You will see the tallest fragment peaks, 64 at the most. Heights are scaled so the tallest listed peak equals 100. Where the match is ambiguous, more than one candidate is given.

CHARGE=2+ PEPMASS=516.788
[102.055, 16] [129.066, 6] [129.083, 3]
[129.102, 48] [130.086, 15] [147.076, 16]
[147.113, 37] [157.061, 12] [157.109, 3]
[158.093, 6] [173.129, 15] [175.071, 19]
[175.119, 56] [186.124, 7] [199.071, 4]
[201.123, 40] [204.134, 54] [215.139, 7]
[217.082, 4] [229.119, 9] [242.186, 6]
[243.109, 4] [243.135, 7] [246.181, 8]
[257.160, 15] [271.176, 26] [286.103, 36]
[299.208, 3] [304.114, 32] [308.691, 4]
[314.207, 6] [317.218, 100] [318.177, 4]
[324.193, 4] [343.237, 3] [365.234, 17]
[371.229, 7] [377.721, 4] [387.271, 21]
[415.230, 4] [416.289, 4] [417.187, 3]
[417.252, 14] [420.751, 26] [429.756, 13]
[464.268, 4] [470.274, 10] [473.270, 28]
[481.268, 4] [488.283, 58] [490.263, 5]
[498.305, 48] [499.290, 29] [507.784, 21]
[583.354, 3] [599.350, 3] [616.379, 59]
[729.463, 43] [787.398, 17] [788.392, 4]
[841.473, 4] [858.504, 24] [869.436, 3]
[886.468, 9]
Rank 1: SSELKAGNVK
Certainty: 0.99
Other contenders: none
Chemical formula: C43H77N13O16
Calculated monoisotopic mass: 1031.5611 Da
Share of listed intensity explained: 56%
Backbone bonds with an ion: 7 of 9
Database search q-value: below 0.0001
Protein's organism: Akkermansia muciniphila
Neutral mass: 1031.561 Da
Order not fixed by the main ion series: A6-N8
Labelled peaks:
[102.055, 16] [imm(E)] [129.066, 6] [internal AG] [129.083, 3] [unassigned]
[129.102, 48] [y(1)-H2O] [130.086, 15] [y(1)-NH3] [147.076, 16] [a(2)]
[147.113, 37] [y(1)] [157.061, 12] [b(2)-H2O] [157.109, 3] [unassigned]
[158.093, 6] [unassigned] [173.129, 15] [unassigned] [175.071, 19] [b(2)]
[175.119, 56] [unassigned] [186.124, 7] [unassigned] [199.071, 4] [internal SE-H2O]
[201.123, 40] [unassigned] [204.134, 54] [unassigned] [215.139, 7] [internal EL-CO]
[217.082, 4] [internal SE] [229.119, 9] [unassigned] [242.186, 6] [internal LK]
[243.109, 4] [internal AGN] [243.135, 7] [internal EL] [246.181, 8] [y(2)]
[257.160, 15] [internal KAG] [271.176, 26] [unassigned] [286.103, 36] [b(3)-H2O]
[299.208, 3] [unassigned] [304.114, 32] [b(3)] [308.691, 4] [y(6)^2]
[314.207, 6] [unassigned] [317.218, 100] [unassigned] [318.177, 4] [unassigned]
[324.193, 4] [unassigned] [343.237, 3] [unassigned] [365.234, 17] [y(7)^2]
[371.229, 7] [internal ELK] [377.721, 4] [unassigned] [387.271, 21] [unassigned]
[415.230, 4] [unassigned] [416.289, 4] [unassigned] [417.187, 3] [unassigned]
[417.252, 14] [unassigned] [420.751, 26] [y(8)-H2O^2] [429.756, 13] [y(8)^2]
[464.268, 4] [y(9)-H2O^2] [470.274, 10] [unassigned] [473.270, 28] [y(9)^2]
[481.268, 4] [unassigned] [488.283, 58] [y(5)] [490.263, 5] [unassigned]
[498.305, 48] [unassigned] [499.290, 29] [unassigned] [507.784, 21] [p-H2O^2]
[583.354, 3] [unassigned] [599.350, 3] [y(6)-NH3] [616.379, 59] [y(6)]
[729.463, 43] [y(7)] [787.398, 17] [b(8)] [788.392, 4] [unassigned]
[841.473, 4] [y(8)-NH3] [858.504, 24] [y(8)] [869.436, 3] [b(9)-NH3]
[886.468, 9] [b(9)]

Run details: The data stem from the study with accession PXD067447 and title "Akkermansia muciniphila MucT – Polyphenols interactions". The sample originates from Akkermansia muciniphila ATCC BAA-835. Experimental condition: strain: MucT (ATCC BAA-835); material: cells; medium: basal medium; treatment: vehicle control; time: 21 h. The proteins underwent trypsin digestion. Fragmentation was carried out by HCD, with Orbitrap Exploris 480 as the instrument.